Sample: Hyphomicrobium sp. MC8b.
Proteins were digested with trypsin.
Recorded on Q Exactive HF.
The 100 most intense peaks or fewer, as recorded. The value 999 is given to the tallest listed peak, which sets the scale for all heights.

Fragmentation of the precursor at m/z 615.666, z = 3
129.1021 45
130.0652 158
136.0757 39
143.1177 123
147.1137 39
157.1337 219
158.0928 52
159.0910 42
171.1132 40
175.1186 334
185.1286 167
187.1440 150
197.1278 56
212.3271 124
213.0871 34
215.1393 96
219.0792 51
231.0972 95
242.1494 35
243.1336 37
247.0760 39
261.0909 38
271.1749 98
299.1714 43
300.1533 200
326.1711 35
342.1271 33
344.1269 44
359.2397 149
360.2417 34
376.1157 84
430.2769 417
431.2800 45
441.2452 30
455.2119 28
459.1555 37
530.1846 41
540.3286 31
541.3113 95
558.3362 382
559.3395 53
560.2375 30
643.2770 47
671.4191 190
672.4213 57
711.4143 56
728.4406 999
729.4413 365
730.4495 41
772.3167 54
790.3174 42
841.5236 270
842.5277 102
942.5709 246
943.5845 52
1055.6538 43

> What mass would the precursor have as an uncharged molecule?
From (m/z − 1.00728) × 3 we get 1843.976 Da.

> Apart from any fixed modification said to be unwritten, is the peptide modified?
No.

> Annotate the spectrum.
{"175.1186": "y1 +R", "359.2397": "y3 +AL", "430.2769": "y4 +A", "558.3362": "y5 +Q", "671.4191": "y6 +L", "728.4406": "y7 +G", "841.5236": "y8 +L", "942.5709": "y9 +T", "1055.6538": "y10 +I", "185.1286": "b2 +LA", "300.1533": "b3 +D", "560.2375": "b5 +ME", "158.0928": "y1-NH3", "271.1749": "y2-NH3", "541.3113": "y5-NH3", "711.4143": "y7-NH3", "643.2770": "b6-H2O", "772.3167": "b7-H2O", "157.1337": "a2", "143.1177": "internal LG-CO", "171.1132": "internal LG", "187.1440": "internal IT-CO", "197.1278": "internal IT-H2O", "213.0871": "internal ET-H2O", "215.1393": "internal IT", "219.0792": "internal DM-CO", "231.0972": "internal ET", "242.1494": "internal LQ", "243.1336": "internal EI", "247.0760": "internal DM", "261.0909": "internal ME", "299.1714": "internal GLQ", "376.1157": "internal DME", "360.2417": "y3 M+1", "431.2800": "y4 M+1", "559.3395": "y5 M+1", "672.4213": "y6 M+1", "729.4413": "y7 M+1", "730.4495": "y7 M+2", "842.5277": "y8 M+1"}

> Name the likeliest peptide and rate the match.
LADMETEITLGLQAALR
Certainty: confident, 99%
Could also be: -

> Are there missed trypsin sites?
It has none.

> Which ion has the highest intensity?
The peak at m/z 728.4406 belongs to y7, i.e. the last 7 residues (GLQAALR), charge 1+.

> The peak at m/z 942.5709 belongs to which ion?
m/z 942.5709, ion y9, the last 9 residues (TLGLQAALR), charge 1+.

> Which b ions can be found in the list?
b2, b3 and b5.